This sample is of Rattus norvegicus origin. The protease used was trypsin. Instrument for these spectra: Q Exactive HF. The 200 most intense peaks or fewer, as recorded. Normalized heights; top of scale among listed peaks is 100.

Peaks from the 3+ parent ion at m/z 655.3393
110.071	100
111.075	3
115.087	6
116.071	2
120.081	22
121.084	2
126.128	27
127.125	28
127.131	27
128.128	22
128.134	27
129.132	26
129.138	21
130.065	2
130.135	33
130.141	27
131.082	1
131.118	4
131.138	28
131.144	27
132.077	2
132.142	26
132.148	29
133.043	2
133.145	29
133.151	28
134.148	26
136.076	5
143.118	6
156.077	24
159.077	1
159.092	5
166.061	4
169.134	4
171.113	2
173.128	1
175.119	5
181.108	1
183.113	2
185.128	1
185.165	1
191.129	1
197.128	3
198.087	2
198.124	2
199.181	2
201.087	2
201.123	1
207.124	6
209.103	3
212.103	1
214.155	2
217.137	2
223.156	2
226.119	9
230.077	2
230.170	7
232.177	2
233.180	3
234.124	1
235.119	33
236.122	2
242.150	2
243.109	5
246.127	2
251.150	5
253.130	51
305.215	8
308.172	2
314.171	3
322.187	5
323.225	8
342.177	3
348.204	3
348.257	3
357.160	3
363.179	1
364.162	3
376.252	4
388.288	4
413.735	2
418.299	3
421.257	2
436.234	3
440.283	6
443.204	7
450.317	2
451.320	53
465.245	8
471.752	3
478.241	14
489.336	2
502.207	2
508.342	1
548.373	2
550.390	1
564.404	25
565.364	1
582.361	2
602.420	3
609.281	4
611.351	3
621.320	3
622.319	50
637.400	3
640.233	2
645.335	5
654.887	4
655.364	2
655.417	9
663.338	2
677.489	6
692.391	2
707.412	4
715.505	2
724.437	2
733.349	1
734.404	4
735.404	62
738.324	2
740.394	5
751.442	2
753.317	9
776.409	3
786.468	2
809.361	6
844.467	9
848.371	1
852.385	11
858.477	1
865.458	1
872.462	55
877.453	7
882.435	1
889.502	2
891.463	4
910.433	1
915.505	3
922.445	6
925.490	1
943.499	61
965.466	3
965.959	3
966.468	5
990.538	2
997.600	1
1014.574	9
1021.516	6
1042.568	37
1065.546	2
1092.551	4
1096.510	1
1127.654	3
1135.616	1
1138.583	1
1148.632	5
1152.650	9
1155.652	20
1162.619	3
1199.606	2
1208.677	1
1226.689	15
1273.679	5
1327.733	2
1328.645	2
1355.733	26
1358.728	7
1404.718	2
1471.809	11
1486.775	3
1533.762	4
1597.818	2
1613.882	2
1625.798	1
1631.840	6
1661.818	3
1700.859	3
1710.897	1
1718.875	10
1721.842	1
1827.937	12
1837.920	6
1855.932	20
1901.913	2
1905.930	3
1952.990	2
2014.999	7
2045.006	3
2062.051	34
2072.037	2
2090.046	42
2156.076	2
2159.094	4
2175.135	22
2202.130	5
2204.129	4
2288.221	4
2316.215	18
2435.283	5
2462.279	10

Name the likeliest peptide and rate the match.
(+304.21)-AMDLHAVLAEMPQPH, very strong, 99%

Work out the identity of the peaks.
110.07 H immonium; 111.08 H immonium isotope; 126.13 reporter; 127.13 reporter; 127.13 reporter; 128.13 reporter; 128.13 reporter; 129.13 reporter; 129.14 reporter; 130.14 reporter; 130.14 reporter; 131.14 reporter; 131.14 reporter; 132.14 reporter; 132.15 reporter; 133.15 reporter; 133.15 reporter; 134.15 reporter; 143.12 AV-CO internal; 156.08 y(1); 171.11 AV internal; 181.11 HA-CO internal; 185.13 LA internal; 198.12 PQ-CO internal; 201.09 AE internal; 209.10 HA internal; 223.16 LH-CO internal; 226.12 PQ internal; 235.12 y(2)-H2O; 236.12 y(2)-H2O isotope; 251.15 LH internal; 253.13 y(2); 305.22 cleaved tag; 308.17 HAV internal; 314.17 LAE internal; 322.19 LHA internal; 348.26 a(1); 357.16 MPQ internal; 363.18 y(3)-H2O; 364.16 y(3)-NH3; 376.25 b(1); 421.26 LHAV internal; 478.24 y(4); 609.28 y(5); 622.32 b(3); 663.34 y(12)-NH3 2+; 707.41 a(4); 735.40 b(4); 738.32 y(6); 809.36 y(7); 844.47 a(5); 872.46 b(5); 915.51 a(6); 922.45 y(8); 925.49 b(6)-H2O; 943.50 b(6); 1014.57 a(7); 1021.52 y(9); 1042.57 b(7); 1092.55 y(10); 1127.65 a(8); 1155.65 b(8); 1208.68 b(9)-H2O; 1226.69 b(9); 1327.73 a(10); 1355.73 b(10); 1486.78 b(11)

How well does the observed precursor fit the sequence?
m/z calculated: 655.3400. Resulting error: -1.0 ppm.

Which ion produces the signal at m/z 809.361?
The peak at m/z 809.361 belongs to y(7), i.e. the last 7 residues (AEMPQPH), charge 1+.

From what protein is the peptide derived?
Nuclear receptor binding protein 2 (Nrbp2, D3ZA69), residues 336 to 350 (other genes whose proteins hold it: 1).

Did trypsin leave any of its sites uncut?
There are none.